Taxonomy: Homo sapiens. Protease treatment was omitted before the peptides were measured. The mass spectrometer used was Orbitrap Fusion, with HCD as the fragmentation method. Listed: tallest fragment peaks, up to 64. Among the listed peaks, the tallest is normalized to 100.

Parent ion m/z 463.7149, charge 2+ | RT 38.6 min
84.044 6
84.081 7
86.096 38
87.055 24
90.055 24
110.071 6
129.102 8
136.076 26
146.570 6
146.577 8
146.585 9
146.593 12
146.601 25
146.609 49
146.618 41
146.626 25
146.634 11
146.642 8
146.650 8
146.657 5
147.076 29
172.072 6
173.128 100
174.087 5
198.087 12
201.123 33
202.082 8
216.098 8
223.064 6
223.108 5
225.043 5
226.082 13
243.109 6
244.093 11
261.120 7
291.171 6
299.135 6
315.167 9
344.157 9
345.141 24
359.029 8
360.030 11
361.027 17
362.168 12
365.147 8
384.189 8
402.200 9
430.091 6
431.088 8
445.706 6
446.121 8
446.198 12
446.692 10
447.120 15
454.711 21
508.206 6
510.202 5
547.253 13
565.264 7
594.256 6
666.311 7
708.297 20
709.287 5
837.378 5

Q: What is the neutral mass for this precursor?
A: The expression (m/z − 1.00728) × 2 evaluates to 925.415 Da.

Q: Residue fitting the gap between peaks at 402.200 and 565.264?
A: Gap of 163.064 observed, consistent with residue mass 163.063 for tyrosine (Y).

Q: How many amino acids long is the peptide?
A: The peptide is 9 residues long.

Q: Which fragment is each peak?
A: 90.055 [y1 +A] | 147.076 [y2 +G] | 261.120 [y3 +N] | 362.168 [y4 +T] | 201.123 [b2 +SL] | 315.167 [b3 +N] | 402.200 [b4 +S] | 565.264 [b5 +Y] | 666.311 [b6 +T] | 837.378 [b8 +NG] | 243.109 [y3-H2O] | 244.093 [y3-NH3] | 344.157 [y4-H2O] | 345.141 [y4-NH3] | 508.206 [y5-NH3] | 594.256 [y6-H2O] | 708.297 [y7-H2O] | 709.287 [y7-NH3] | 384.189 [b4-H2O] | 547.253 [b5-H2O] | 173.128 [a2] | 454.711 [precursor-H2O++] | 172.072 [internal NG] | 174.087 [internal NS-CO] | 198.087 [internal TN-H2O] | 202.082 [internal NS] | 216.098 [internal TN] | 365.147 [internal NSY] | 86.096 [imm(L/I)] | 87.055 [imm(N)] | 136.076 [imm(Y)]

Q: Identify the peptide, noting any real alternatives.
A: SLNSYTNGA
P(correct): 99%

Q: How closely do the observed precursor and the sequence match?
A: The calculated m/z comes out at 463.7143, for an error of +1.2 ppm.

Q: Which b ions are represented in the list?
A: b2, b3, b4, b5, b6 and b8.

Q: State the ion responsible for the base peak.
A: That peak, m/z 173.128, is a2: the first 2 residues (SL), charge 1+, minus CO.